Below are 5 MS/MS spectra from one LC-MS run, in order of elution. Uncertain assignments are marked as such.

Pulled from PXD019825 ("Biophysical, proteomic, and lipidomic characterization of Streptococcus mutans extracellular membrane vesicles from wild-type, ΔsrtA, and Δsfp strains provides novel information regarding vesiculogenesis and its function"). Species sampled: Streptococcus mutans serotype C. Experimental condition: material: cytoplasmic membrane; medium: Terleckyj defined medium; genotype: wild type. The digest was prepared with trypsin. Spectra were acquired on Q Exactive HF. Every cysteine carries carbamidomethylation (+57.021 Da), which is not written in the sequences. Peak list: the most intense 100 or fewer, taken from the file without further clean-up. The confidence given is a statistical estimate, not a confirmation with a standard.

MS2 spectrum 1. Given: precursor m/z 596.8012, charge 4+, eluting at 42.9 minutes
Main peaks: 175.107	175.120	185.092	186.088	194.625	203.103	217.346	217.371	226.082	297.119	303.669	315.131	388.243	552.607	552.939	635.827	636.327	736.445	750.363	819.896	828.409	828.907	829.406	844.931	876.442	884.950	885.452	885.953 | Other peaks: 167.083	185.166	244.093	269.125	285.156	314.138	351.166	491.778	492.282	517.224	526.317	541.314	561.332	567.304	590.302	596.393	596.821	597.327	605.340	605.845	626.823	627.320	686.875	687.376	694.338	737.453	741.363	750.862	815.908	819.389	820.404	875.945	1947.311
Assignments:
  175.107 a2
  175.120 y1
  185.092 b2-H2O
  186.088 int NA
  194.625 y3++
  203.103 b2
  226.082 int EN-H2O
  244.093 int EN
  285.156 int NAV
  297.119 int ENA-H2O
  314.138 b3-H2O
  315.131 int ENA
  351.166 y6-H2O++
  388.243 y3
  517.224 b5
  552.607 y15+++
  552.939 y15+++ M+1
  567.304 y10++
  590.302 y5
  626.823 y11-H2O++
  627.320 y11-H2O++ M+1
  635.827 y11++
  636.327 y11++ M+1
  741.363 y13-H2O++
  750.363 y13++
  750.862 y13++ M+1
  819.896 y15-NH3++
  820.404 y15-NH3++ M+1
  828.409 y15++
  828.907 y15++ M+1
  829.406 y15++ M+2
  875.945 y16-H2O++
  876.442 y16-NH3++
  884.950 y16++
  885.452 y16++ M+1
  885.953 y16++ M+2
Candidate: TTENAVIGVNDHTLVTESDGRR [good]

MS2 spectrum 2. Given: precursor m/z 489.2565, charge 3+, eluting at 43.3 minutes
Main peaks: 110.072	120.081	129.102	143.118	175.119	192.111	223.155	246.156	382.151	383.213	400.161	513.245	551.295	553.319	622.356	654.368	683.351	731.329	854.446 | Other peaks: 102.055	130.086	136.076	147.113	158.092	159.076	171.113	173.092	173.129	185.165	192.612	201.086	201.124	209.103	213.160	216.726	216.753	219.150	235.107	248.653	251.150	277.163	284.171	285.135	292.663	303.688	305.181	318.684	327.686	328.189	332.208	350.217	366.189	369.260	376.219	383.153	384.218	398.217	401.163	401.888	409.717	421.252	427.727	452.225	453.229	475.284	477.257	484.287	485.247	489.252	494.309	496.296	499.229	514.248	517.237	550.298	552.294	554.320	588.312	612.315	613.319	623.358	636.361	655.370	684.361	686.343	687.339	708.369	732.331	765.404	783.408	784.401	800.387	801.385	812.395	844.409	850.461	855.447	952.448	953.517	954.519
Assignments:
  102.055 Imm-E
  110.072 Imm-H
  120.081 Imm-F
  143.118 int VA-CO
  158.092 y1-NH3
  159.076 int TG
  171.113 int VA
  173.092 int AE-CO
  175.119 y1
  185.165 int IV-CO
  192.111 y3++
  192.612 y3++ M+1
  201.086 int AE
  209.103 int HA
  213.160 int IV
  223.155 int HI-CO
  235.107 a2
  246.156 y2
  248.653 y4++
  251.150 int HI
  277.163 y5++
  285.135 int FH
  318.684 y6-H2O++
  327.686 y6++
  328.189 y6++ M+1
  350.217 int HIV
  366.189 y3-NH3
  382.151 b3-H2O
  383.153 b3-H2O M+1
  383.213 y3
  384.218 y3 M+1
  398.217 int FHI
  400.161 b3
  401.163 b3 M+1
  401.888 y11+++
  421.252 int HIVA
  427.727 y8++
  477.257 y9++
  485.247 a4
  489.252 parent+++
  496.296 y4
  513.245 b4
  514.248 b4 M+1
  553.319 y5
  554.320 y5 M+1
  612.315 b5
  613.319 b5 M+1
  636.361 y6-H2O
  654.368 y6
  655.370 y6 M+1
  683.351 b6
  765.404 y7-H2O
  783.408 y7
  784.401 a7
  812.395 b7
  854.446 y8
  855.447 y8 M+1
  952.448 b9-H2O
  953.517 y9
  954.519 y9 M+1
Candidate: DFHIVAETGIHAR [good]

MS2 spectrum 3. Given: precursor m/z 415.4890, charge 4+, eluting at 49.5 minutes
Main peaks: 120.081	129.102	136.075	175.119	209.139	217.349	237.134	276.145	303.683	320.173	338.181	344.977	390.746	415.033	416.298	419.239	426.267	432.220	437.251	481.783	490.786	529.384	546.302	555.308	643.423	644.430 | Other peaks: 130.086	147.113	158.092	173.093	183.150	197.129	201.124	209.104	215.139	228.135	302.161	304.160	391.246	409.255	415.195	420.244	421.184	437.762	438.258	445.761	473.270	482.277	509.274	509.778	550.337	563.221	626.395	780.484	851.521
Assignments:
  158.092 y1-NH3
  175.119 y1
  201.124 int VT
  209.104 int AH
  209.139 a2
  228.135 int NI
  237.134 b2
  320.173 b3-H2O
  338.181 b3
  390.746 y6++
  391.246 y6++ M+1
  409.255 a4
  419.239 b4-H2O
  420.244 b4-H2O M+1
  426.267 y7++
  437.251 b4
  438.258 b4 M+1
  481.783 y8-H2O++
  482.277 y8-NH3++
  490.786 y8++
  529.384 y4
  546.302 y9-H2O++
  550.337 b5
  555.308 y9++
  626.395 y5-NH3
  643.423 y5
  644.430 y5 M+1
  780.484 y6
  851.521 y7
Candidate: HVTVLEEAHNILKR [firm]

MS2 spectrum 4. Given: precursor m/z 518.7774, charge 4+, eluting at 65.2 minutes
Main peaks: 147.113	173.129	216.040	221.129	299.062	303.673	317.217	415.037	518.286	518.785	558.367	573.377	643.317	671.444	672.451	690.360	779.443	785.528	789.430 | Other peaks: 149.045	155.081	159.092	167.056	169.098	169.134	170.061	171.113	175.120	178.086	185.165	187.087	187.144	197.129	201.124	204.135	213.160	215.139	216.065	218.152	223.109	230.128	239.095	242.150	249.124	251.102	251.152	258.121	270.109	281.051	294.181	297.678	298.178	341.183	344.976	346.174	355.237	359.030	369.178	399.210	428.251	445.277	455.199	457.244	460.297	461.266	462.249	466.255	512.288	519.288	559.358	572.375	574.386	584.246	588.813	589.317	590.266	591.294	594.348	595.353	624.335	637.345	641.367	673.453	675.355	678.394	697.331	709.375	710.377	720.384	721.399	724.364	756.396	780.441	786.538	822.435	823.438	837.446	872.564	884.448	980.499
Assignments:
  147.113 y1
  159.092 Imm-W
  294.181 y2
  455.199 b4
  457.244 y3
  584.246 b5
  588.813 y9++
  589.317 y9++ M+1
  624.335 y10++
  643.317 y4
  697.331 b6
  756.396 y5
  980.499 y7
Candidate: M[Oxidation]GHIELKAPVSHIWYFK [good]

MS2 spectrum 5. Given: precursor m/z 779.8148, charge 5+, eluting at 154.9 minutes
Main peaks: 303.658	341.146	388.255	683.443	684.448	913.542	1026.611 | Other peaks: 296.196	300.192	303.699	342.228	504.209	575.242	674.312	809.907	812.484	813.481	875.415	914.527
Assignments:
  296.196 int PVV
  300.192 b3
  341.146 int PNE
  342.228 y6++
  388.255 y3
  504.209 int PNEY
  575.242 int PNEYA
  674.312 int PNEYAV
  683.443 y6
  684.448 y6 M+1
  812.484 y7
  813.481 y7 M+1
  913.542 y8
  1026.611 y9
Candidate: SVIDSIADYLDGDLNKIVYTPNEYAVLTEPVVLQK [tentative]